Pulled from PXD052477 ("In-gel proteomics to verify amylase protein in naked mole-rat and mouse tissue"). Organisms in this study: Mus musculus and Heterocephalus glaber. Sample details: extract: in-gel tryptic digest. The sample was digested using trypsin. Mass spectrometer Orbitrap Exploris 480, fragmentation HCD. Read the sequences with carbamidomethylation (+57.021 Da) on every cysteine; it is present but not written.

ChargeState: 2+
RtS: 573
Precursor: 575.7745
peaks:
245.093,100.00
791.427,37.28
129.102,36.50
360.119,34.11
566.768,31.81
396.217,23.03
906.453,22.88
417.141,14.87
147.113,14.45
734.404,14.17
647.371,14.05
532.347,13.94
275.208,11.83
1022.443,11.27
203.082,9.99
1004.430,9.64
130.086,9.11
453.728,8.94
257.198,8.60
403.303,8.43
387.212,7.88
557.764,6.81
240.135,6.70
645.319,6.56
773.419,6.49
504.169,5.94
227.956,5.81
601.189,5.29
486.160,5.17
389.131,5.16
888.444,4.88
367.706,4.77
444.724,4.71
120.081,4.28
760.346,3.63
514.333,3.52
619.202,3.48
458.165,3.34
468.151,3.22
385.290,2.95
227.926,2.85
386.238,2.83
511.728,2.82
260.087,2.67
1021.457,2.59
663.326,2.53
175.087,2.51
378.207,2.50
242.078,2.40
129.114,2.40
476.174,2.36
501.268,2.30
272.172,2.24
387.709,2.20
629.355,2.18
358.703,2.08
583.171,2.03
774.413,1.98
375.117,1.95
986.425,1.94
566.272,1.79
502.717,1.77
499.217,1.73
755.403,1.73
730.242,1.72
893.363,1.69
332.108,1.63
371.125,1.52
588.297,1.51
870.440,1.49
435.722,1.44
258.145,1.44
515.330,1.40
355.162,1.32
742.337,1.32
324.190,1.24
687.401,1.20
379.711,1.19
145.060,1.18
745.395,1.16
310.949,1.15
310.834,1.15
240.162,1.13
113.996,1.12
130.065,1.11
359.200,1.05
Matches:
#1 FN[Ammonia-loss]DGSDEKKK [likely]
Peak labels: 120.081 immonium F; 129.102 y1-H2O; 130.086 y1-NH3; 145.060 internal GS; 147.113 y1; 240.135 internal EK-H2O; 242.078 internal DGS-H2O; 245.093 b2; 257.198 y2-H2O; 258.145 internal EK; 260.087 internal DGS; 275.208 y2; 324.190 y5(2+); 332.108 internal SDE; 358.703 y6-H2O(2+); 360.119 b3; 367.706 y6(2+); 375.117 internal DGSD; 385.290 y3-H2O; 386.238 internal EKK; 387.212 y7-H2O(2+); 389.131 internal GSDE; 396.217 y7(2+); 403.303 y3; 417.141 b4; 444.724 y8-H2O(2+); 453.728 y8(2+); 486.160 b5-H2O; 501.268 internal DEKK; 502.717 b9(2+); 504.169 b5; 514.333 y4-H2O; 532.347 y4; 566.768 p-H2O(2+); 601.189 b6-H2O; 619.202 b6; 647.371 y5; 734.404 y6; 773.419 y7-H2O; 791.427 y7; 888.444 y8-H2O; 906.453 y8; 986.425 b9-H2O; 1004.430 b9